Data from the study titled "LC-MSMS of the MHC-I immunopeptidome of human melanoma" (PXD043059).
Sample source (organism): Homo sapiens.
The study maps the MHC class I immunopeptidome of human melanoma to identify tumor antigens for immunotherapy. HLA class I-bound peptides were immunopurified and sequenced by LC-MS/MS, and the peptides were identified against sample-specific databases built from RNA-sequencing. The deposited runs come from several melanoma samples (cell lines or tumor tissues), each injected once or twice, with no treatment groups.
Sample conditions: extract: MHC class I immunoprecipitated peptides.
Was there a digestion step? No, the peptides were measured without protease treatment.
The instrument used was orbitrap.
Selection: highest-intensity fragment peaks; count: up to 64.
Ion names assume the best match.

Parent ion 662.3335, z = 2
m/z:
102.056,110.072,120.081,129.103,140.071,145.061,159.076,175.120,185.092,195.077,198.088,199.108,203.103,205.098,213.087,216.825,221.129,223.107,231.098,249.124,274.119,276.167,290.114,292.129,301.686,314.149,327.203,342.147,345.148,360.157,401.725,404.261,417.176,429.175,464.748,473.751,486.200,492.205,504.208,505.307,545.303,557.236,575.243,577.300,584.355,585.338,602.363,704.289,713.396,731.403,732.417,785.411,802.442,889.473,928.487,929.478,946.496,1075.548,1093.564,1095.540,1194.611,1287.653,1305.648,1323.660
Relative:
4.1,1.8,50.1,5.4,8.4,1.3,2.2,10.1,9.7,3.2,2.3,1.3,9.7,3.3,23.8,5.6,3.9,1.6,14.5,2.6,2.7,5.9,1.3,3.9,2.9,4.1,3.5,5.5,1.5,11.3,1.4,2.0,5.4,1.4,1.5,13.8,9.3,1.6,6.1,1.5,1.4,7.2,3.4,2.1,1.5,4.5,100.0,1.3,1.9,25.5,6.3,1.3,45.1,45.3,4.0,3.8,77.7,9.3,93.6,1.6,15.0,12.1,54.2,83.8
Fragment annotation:
- 175.120: y1
- 276.167: y2
- 404.261: y3
- 505.307: y4
- 602.363: y5
- 731.403: y6
- 802.442: y7
- 401.725: y7^2
- 889.473: y8
- 946.496: y9
- 473.751: y9^2
- 1093.564: y10
- 1194.611: y11
- 231.098: b2
- 584.355: y5-H2O
- 585.338: y5-NH3
- 713.396: y6-H2O
- 785.411: y7-NH3
- 928.487: y9-H2O
- 929.478: y9-NH3
- 464.748: y9-H2O^2
- 1075.548: y10-H2O
- 213.087: b2-H2O
- 360.157: b3-H2O
- 417.176: b4-H2O
- 504.208: b5-H2O
- 575.243: b6-H2O
- 704.289: b7-H2O
- 102.056: a1
- 203.103: a2
- 1323.660: precursor
- 145.061: internal GS
- 159.076: internal SA
- 199.108: internal PT
- 205.098: internal FG
- 221.129: internal TF-CO
- 249.124: internal TF
- 274.119: internal FGS-H2O
- 292.129: internal FGS
- 327.203: internal PTK
- 120.081: immonium F
Call: ETFGSAEPTKTR
Confidence: confident, 99%
Runners-up: -
Molecular formula: C56H90N16O21 | Explained intensity: 82% | Backbone bonds with an ion: 11 of 11 | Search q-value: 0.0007 | Protein: ADP-ribosylation factor GTPase-activating protein 1 (ARFGAP1, Q8N6T3) | Protein positions: 330-341 | Species: Homo sapiens